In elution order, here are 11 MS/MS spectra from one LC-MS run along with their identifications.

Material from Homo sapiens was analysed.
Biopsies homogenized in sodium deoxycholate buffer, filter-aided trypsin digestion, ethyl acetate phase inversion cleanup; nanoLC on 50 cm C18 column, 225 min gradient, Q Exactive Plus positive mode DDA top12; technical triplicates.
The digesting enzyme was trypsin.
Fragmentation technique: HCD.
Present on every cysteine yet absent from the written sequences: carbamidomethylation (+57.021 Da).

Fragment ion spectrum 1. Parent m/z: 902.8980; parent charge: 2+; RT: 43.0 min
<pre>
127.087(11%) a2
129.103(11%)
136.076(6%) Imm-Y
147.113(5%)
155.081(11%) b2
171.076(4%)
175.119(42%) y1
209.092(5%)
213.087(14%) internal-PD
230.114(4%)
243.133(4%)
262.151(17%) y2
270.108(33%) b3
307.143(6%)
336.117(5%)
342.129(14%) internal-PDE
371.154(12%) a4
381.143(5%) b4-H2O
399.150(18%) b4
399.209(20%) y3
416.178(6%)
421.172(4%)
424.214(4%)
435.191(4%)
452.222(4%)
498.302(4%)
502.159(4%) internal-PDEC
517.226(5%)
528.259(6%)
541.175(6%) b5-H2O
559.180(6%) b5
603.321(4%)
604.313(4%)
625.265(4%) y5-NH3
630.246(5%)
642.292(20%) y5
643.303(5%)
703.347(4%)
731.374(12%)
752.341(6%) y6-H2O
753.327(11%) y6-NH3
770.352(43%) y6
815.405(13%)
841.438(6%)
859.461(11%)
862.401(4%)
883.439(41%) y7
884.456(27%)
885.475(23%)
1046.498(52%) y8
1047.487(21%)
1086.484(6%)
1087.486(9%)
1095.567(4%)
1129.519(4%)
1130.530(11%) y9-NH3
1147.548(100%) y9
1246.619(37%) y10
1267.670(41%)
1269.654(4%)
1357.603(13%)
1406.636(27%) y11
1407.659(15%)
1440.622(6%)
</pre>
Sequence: GPDECVTYIQNEHSR
Conf.: near certain, 99%
Other candidates: none
Matched intensity: 64%
Protein's organism: Homo sapiens

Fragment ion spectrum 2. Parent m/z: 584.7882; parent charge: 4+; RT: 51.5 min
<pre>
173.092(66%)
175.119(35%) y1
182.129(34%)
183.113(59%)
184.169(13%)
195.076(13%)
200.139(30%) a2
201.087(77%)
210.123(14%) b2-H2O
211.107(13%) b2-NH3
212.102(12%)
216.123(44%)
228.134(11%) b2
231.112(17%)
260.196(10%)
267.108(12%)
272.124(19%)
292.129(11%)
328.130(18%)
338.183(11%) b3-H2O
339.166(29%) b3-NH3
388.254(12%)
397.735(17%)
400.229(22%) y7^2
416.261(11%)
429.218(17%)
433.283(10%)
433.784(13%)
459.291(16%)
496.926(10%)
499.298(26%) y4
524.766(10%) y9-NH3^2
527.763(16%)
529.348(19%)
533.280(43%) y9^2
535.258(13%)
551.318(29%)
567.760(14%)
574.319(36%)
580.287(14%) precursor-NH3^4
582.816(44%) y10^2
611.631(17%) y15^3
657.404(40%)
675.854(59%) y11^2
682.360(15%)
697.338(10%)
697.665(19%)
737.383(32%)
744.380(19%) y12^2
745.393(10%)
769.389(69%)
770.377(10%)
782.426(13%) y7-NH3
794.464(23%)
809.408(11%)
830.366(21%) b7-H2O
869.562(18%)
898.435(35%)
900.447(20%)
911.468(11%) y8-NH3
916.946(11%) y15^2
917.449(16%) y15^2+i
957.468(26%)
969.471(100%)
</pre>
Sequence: QVQFSEEHWVHESGRPVQR picked at isotope +1
Conf.: very likely, 90%
Other candidates: none
Matched intensity: 30%
Protein's organism: Homo sapiens

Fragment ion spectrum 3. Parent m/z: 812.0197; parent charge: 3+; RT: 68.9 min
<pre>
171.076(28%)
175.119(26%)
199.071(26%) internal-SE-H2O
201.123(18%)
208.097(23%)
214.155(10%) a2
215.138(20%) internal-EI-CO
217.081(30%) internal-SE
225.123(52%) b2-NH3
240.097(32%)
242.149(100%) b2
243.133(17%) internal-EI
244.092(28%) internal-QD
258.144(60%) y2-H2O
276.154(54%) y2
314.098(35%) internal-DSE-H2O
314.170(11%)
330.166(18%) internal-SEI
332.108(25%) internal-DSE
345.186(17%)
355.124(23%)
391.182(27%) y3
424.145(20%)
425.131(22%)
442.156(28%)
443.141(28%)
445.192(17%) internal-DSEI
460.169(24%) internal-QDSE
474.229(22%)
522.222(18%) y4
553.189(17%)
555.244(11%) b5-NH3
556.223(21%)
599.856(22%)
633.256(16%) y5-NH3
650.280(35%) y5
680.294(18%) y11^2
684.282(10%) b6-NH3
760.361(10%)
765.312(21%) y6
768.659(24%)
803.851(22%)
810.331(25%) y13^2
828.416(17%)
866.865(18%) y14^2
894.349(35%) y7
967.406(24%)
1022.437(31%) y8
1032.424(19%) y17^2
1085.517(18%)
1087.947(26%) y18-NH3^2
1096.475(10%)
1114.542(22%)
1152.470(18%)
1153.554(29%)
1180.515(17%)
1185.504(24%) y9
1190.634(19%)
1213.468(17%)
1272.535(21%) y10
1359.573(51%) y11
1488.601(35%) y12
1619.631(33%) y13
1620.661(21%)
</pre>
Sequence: LQQDSEIMESSYKEDQMDEK picked at isotope +1
Conf.: very likely, 85%
Other candidates: none
Matched intensity: 61%
Protein's organism: Homo sapiens

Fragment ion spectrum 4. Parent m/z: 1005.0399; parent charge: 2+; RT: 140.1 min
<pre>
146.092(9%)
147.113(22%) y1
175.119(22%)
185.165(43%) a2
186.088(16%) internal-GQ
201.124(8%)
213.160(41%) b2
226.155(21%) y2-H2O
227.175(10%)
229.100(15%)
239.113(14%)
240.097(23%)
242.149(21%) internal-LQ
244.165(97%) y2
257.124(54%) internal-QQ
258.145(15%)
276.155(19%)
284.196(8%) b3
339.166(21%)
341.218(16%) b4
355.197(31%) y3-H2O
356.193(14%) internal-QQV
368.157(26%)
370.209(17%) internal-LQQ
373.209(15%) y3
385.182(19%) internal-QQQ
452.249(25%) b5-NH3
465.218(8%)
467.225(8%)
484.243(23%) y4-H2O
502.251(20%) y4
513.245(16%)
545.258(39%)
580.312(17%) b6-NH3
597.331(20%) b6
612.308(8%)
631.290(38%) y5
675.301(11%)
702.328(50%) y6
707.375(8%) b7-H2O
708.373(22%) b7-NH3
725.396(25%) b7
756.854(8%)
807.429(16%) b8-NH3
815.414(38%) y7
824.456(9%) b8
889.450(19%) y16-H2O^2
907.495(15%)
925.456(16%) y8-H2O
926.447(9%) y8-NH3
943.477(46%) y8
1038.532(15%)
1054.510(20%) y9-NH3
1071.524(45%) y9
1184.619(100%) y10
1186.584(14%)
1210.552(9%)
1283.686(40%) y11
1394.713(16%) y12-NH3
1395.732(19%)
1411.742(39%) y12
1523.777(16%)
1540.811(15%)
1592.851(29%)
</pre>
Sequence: LVAGQQQVLQQLAEEEPK picked at isotope +1
Conf.: very likely, 90%
Other candidates: none
Matched intensity: 73%
Protein's organism: Homo sapiens

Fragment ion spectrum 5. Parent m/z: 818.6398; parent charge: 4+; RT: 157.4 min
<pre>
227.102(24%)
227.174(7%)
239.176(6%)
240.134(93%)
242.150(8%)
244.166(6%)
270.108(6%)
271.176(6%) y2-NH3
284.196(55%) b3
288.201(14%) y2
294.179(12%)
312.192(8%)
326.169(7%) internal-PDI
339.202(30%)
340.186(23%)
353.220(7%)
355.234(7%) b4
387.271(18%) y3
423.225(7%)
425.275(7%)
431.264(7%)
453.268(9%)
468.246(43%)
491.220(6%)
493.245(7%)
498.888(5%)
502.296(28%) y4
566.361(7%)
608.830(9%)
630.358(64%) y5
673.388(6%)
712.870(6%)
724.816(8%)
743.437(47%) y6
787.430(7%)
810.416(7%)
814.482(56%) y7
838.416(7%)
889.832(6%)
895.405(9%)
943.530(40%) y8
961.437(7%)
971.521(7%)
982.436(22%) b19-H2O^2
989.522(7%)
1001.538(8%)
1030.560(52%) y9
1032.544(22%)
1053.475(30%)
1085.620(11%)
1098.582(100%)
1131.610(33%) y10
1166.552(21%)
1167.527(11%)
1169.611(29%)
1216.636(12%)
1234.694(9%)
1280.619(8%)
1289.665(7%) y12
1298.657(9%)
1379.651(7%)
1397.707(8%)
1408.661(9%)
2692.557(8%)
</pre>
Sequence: AVLASMDNENMHTPDIGGQGTTSEAIQDVIR picked at isotope +1
Conf.: very likely, 85%
Other candidates: none
Matched intensity: 39%
Protein's organism: Homo sapiens

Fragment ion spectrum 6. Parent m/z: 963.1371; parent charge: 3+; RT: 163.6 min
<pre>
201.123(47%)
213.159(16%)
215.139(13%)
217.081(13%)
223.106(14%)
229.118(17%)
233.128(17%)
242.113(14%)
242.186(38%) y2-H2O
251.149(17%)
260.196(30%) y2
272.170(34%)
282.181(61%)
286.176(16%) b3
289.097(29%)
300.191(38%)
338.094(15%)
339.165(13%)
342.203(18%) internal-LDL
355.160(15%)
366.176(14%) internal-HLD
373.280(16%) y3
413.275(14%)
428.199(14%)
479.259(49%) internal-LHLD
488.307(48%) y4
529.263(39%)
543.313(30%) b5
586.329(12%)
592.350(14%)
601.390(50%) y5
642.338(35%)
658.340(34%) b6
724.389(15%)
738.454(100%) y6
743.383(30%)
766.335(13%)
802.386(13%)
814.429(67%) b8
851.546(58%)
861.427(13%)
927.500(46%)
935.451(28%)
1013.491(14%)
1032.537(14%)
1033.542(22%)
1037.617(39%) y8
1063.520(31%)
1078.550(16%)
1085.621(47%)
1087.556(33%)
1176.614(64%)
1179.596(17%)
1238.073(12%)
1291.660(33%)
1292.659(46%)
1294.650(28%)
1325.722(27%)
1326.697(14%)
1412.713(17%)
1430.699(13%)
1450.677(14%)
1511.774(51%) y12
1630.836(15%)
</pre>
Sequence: TALKEDGVLCCQGECQWLHLDLIK picked at isotope +1
Conf.: very likely, 90%
Other candidates: none
Matched intensity: 33%
Protein's organism: Homo sapiens

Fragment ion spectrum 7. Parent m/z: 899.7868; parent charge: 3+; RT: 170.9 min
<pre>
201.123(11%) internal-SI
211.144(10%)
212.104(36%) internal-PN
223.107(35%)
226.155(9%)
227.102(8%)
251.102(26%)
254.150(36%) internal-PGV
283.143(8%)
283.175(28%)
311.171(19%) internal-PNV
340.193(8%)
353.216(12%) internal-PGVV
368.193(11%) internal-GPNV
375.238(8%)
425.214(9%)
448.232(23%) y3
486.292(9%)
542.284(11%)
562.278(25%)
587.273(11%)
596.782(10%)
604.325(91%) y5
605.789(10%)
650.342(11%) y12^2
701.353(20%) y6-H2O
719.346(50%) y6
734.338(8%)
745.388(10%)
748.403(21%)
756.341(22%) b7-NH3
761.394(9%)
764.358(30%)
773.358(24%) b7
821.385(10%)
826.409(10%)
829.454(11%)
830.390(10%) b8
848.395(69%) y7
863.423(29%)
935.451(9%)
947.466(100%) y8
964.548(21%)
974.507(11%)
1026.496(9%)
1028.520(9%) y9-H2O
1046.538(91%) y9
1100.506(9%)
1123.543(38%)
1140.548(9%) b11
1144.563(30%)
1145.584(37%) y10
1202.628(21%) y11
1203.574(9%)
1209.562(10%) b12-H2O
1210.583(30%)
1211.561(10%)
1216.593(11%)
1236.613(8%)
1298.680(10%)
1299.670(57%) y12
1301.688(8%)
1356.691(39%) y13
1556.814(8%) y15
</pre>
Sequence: IGQNCSIGPNVSLGPGVVVEDGVCIR picked at isotope +1
Conf.: very likely, 90%
Other candidates: none
Matched intensity: 59%
Protein's organism: Homo sapiens

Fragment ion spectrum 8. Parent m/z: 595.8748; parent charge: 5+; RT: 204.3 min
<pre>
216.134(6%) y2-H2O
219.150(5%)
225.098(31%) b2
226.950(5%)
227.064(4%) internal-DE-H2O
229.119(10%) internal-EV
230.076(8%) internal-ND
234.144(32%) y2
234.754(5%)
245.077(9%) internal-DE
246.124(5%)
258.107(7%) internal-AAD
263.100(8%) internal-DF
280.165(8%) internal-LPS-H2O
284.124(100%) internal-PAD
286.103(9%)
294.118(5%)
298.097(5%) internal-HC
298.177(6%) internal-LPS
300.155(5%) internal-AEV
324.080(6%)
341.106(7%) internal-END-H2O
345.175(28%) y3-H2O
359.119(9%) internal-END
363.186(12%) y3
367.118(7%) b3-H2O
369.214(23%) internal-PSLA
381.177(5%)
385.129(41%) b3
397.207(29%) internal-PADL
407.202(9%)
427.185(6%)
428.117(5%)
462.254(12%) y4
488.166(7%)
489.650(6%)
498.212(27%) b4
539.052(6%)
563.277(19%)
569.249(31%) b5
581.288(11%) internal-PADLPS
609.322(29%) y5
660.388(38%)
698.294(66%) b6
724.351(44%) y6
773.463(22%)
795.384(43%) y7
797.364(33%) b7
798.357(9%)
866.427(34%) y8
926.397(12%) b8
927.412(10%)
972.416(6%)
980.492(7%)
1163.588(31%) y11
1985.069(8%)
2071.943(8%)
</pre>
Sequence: SHCIAEVENDEMPADLPSLAADFVESK picked at isotope +1
Conf.: very likely, 90%
Other candidates: none
Matched intensity: 78%
Protein's organism: Homo sapiens

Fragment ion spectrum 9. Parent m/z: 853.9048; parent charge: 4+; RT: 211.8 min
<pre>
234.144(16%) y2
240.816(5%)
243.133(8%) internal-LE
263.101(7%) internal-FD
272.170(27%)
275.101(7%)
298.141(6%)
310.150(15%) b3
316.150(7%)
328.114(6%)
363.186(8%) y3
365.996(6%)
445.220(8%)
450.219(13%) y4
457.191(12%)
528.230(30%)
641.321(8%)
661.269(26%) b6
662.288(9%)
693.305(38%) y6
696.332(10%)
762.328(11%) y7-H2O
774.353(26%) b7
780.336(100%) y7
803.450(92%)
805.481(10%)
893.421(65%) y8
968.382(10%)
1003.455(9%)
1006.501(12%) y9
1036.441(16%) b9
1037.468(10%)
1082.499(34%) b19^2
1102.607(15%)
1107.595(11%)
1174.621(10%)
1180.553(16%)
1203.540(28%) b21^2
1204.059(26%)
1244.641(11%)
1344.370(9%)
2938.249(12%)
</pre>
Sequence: TAHYGMLFDEYQGLSHLEALEILSNESESK picked at isotope +1
Conf.: very likely, 90%
Other candidates: none
Matched intensity: 52%
Protein's organism: Homo sapiens

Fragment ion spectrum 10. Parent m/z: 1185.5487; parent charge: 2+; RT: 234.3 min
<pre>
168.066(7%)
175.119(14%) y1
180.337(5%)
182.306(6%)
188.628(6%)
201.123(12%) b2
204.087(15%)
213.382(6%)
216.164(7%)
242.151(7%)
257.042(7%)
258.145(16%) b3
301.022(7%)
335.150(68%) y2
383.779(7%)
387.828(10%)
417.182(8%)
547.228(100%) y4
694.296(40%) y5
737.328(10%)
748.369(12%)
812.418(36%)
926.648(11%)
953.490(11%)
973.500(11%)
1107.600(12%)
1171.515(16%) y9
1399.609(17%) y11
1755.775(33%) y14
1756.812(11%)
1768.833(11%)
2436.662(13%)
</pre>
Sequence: SLGIENPVCEVSNYLFPDCR picked at isotope +1
Conf.: very likely, 90%
Other candidates: none
Matched intensity: 57%
Protein's organism: Homo sapiens

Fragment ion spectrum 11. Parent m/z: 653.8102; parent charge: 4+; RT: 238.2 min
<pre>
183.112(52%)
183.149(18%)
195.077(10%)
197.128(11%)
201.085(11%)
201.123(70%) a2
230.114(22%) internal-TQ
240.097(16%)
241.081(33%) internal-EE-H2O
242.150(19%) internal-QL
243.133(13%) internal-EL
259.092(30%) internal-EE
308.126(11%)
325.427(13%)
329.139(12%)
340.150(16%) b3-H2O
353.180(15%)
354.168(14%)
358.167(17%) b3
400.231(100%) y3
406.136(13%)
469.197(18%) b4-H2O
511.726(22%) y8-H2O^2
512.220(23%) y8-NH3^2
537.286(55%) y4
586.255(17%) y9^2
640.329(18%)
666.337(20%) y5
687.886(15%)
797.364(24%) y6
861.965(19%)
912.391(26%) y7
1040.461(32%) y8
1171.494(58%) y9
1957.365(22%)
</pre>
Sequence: EVEELEQLTQQLMQDMEHPQR picked at isotope +1
Conf.: very likely, 90%
Other candidates: none
Matched intensity: 69%
Protein's organism: Homo sapiens